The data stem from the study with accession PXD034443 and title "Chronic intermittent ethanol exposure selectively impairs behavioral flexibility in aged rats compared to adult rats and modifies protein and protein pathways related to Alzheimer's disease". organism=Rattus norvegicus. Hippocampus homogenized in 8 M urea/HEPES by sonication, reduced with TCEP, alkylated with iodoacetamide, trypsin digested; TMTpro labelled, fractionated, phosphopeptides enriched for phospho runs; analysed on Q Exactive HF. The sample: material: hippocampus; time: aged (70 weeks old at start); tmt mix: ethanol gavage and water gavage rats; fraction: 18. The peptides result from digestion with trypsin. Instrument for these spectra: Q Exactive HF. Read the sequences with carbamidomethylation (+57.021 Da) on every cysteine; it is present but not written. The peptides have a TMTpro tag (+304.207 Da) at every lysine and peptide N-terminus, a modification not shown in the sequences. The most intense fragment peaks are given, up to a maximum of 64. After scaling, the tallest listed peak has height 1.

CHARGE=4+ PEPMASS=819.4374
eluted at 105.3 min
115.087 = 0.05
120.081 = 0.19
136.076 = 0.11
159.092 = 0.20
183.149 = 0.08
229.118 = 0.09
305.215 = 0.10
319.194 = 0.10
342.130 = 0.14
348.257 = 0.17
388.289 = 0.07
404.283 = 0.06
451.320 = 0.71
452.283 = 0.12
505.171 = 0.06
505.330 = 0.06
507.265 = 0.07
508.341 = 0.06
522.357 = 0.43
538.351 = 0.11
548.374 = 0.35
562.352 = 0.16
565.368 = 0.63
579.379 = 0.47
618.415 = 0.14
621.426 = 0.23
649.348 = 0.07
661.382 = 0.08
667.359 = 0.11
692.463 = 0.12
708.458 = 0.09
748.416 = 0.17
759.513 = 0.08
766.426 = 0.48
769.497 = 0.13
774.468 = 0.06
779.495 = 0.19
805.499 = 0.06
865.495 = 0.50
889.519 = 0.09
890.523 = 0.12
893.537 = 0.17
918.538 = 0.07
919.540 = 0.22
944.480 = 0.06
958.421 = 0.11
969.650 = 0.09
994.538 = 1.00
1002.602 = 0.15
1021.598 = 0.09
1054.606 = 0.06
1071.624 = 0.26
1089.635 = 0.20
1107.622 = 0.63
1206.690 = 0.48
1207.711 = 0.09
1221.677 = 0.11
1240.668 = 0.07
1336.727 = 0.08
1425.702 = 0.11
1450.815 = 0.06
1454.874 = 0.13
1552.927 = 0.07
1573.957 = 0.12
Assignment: SSTSVVELVMLLCSQEWQNSIQK
Certainty: secure
Modifications: only the fixed ones
Share of listed intensity explained: 51%
Bond coverage: 14 of 22
Neutral mass: 3273.720 Da
Fragment annotation: 451.320 -> y1, 579.379 -> y2, 692.463 -> y3, 779.495 -> y4, 893.537 -> y5, 1021.598 -> y6, 1336.727 -> y8, 667.359 -> b4, 766.426 -> b5, 865.495 -> b6, 994.538 -> b7, 1107.622 -> b8, 1206.690 -> b9, 1450.815 -> b11, 562.352 -> y2-NH3, 649.348 -> b4-H2O, 748.416 -> b5-H2O, 229.118 -> internal VE, 505.171 -> internal CSQE, 159.092 -> imm(W), 305.215 -> cleaved tag